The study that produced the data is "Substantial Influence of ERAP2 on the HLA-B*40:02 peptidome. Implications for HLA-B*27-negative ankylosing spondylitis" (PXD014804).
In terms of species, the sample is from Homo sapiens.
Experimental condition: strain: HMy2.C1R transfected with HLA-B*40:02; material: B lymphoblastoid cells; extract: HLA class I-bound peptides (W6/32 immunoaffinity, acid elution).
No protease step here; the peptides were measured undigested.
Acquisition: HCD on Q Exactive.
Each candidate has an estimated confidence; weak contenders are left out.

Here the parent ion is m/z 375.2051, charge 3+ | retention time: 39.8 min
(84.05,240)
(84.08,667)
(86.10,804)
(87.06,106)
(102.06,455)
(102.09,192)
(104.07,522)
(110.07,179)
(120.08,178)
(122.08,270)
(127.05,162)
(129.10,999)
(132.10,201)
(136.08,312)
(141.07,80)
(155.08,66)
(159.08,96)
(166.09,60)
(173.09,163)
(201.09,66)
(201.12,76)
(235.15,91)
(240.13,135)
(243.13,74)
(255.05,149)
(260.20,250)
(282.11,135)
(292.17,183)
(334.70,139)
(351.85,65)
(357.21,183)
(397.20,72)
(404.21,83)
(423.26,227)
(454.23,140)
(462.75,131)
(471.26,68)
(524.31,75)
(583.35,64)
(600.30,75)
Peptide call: KEVNETYKL
Conf.: near certain
Mods: none; Matched intensity: 48%; Bonds covered: 6 of 8; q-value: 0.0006; From protein: Protein mono-ADP-ribosyltransferase PARP14 (PARP14, Q460N5); Position in protein: 652-660; Order taken from the database: K1-V3
Ions assigned:
84.05 → imm E-H2O
84.08 → imm K-NH3
86.10 → imm L/I
87.06 → imm N
102.06 → imm E
132.10 → y1
136.08 → imm Y
240.13 → b2-H2O
260.20 → y2
357.21 → b3
423.26 → y3
454.23 → b4-NH3
471.26 → b4
524.31 → y4
600.30 → b5